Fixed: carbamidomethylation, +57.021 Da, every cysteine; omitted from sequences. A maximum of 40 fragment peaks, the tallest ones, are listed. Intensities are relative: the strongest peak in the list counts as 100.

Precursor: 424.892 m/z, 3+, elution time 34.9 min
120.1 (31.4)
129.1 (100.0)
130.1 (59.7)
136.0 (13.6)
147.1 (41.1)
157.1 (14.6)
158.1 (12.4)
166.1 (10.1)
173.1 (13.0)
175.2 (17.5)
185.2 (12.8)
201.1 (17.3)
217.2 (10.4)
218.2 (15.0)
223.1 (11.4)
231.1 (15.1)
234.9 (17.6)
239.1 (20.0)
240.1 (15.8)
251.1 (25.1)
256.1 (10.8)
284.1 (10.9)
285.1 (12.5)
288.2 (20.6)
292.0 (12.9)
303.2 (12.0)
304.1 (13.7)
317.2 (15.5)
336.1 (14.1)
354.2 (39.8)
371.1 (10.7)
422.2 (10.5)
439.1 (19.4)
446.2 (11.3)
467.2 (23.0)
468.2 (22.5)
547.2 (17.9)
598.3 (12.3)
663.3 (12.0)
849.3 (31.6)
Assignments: 147.1 (y1 +K); 317.2 (y3 +GL); 446.2 (y4 +E); 547.2 (y5 +T); 239.1 (b2 +HT); 120.1 (b2 2+); 354.2 (b3 +D); 467.2 (b4 +I); 598.3 (b5 +M); 129.1 (y1-H2O); 336.1 (b3-H2O)
Candidates:
- HTDIMKTEGLK (secure, 99%)
Modifications: none | Monoisotopic mass: 1271.6544 Da | Matched intensity: 40% | Source protein: Sulfate adenylyltransferase subunit 2 (cysD, Q8X7X4) | Residues: 110-120 | Measured neutral mass: 1271.654 Da | Order taken from the database: H1-T2, G9-L10

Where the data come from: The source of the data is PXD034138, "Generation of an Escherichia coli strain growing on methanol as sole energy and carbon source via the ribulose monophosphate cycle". Species: Escherichia coli. Recorded for this sample: material: cells. For digestion, trypsin was used. Spectra from Orbitrap Fusion Lumos. Fragment masses are of low resolution, good to about 0.5 m/z.